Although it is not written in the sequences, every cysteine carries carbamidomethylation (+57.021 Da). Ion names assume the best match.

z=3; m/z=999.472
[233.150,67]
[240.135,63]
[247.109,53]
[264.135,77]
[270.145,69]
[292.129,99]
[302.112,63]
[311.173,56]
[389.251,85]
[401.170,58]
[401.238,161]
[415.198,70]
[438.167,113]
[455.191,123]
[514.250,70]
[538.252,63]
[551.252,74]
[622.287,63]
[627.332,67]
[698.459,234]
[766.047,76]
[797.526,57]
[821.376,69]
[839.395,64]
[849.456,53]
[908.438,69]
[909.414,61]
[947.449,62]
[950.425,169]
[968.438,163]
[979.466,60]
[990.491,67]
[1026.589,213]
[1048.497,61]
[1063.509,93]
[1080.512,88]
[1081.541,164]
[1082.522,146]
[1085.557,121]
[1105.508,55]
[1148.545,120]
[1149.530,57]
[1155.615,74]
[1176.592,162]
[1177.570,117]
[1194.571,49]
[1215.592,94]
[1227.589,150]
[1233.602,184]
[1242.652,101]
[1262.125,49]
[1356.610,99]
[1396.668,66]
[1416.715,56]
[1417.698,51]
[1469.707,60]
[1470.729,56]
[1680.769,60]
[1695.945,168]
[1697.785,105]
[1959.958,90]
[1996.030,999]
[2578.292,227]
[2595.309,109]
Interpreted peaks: y3 at 389.25; y6 at 698.46; y7 at 797.53; y10 at 1026.59; y11 at 1155.62; y12 at 1242.65; y14 at 1416.72; y19-H2O at 1959.96
Top candidate: QEFQDELEEEFGVSSSEGGDVPLVTIR (very likely, 90%)
Mods: none
Elemental formula: C129H198N32O50
Bonds covered: 7 of 26
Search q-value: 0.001
Source protein: Protein disulfide-isomerase (pdia7, Q6NXB9)
Residues: 294-320
Organism: Danio rerio
Measured neutral mass: 2995.394 Da
Stretches of unproven order: Q1-V13, G18-D20, P22-V24, T25-R27

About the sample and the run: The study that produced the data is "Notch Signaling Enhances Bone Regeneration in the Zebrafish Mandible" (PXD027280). Taxon: Danio rerio. Digested with trypsin. Acquisition instrument: Q Exactive HF. Fragment m/z values are singly charged equivalents where a charge could be assigned, and as recorded otherwise.